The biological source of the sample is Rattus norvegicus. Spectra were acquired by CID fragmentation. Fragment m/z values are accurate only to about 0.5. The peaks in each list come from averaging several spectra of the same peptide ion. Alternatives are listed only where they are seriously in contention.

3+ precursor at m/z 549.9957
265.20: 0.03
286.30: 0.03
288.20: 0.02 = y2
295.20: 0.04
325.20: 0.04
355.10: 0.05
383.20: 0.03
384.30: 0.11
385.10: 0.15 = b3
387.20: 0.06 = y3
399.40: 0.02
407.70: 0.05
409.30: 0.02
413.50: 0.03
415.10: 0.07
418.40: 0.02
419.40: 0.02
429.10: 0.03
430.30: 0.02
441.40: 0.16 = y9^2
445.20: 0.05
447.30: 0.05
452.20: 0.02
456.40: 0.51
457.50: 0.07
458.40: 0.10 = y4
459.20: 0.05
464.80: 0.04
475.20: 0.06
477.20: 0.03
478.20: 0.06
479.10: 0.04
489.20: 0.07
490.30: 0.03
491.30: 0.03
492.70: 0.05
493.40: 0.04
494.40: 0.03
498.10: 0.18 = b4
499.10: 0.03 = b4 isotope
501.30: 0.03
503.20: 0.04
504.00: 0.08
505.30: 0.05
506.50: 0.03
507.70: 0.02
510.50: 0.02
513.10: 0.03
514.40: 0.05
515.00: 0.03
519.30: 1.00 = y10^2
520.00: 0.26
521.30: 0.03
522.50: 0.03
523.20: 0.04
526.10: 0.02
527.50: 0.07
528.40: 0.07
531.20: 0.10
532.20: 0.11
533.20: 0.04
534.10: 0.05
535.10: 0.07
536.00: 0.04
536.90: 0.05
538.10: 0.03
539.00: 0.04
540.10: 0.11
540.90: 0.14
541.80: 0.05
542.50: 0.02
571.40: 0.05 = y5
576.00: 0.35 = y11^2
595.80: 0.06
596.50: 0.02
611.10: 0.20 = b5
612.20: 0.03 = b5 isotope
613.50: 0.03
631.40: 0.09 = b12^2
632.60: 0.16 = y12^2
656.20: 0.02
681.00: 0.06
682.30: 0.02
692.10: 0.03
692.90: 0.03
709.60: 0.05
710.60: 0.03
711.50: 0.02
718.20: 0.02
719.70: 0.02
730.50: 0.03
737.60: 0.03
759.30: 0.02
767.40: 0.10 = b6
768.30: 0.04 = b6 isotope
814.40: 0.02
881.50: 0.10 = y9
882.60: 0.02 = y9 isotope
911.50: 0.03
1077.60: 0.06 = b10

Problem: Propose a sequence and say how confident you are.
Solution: C(pyrocam)LQLLRPGGVLAVLR, high, 99%

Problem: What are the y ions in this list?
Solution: y2, y3, y4, y5, y9, y10, y11 and y12.

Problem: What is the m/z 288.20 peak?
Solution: m/z 288.20 represents y2, namely the last 2 residues (LR), charge 1+.

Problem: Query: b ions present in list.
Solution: b3, b4, b5, b6, b10 and b12.